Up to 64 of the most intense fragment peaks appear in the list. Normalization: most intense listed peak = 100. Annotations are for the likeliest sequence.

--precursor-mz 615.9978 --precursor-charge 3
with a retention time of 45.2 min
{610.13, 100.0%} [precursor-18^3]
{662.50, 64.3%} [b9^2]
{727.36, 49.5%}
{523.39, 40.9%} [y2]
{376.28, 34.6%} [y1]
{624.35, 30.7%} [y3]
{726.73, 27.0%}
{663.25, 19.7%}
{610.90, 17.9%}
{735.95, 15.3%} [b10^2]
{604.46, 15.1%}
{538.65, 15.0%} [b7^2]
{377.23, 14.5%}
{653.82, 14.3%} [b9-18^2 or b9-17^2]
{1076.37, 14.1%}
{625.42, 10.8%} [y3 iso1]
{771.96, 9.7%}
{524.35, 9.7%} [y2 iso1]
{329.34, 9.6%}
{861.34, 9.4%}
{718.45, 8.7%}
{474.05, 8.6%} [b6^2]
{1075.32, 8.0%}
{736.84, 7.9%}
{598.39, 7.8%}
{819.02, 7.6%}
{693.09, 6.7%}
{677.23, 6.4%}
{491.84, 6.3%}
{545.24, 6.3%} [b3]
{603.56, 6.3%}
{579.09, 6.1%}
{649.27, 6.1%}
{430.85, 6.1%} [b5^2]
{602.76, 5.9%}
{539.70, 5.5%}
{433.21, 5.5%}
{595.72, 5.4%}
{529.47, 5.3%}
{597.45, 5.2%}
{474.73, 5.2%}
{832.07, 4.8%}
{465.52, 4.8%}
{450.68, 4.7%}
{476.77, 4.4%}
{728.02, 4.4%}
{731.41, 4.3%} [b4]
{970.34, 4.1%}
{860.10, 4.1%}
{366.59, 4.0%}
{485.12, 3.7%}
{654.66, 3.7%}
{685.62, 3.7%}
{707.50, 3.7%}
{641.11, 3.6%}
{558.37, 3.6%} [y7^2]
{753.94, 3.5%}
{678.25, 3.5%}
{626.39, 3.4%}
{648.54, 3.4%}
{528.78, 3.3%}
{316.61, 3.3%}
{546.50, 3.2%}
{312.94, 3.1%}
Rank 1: (+229.16)-LSDWESQFTFK(+229.16)
Certainty: firm, 99%
Theoretical neutral mass: 1844.9714 Da; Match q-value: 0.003; Source protein: Membrane-associated progesterone receptor component 1 (PGRMC1, O00264); Species: Homo sapiens; Cleavage: one end was not made by the enzyme; Order taken from the database: L1-D3

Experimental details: Material from Homo sapiens was analysed. Lysates reduced (TCEP), alkylated (iodoacetamide), SP3 on-bead Lys-C/trypsin digestion, TMT labelling, pooling, high-pH reversed-phase fractionation into 24 fractions; LC-MS/MS with FAIMS on Orbitrap Fusion. Recorded for this sample: material: cell line lysate. The proteins underwent trypsin digestion. The mass spectrometer used was Orbitrap Fusion, with CID as the fragmentation method. Expect fragment mass errors of up to 0.5 m/z.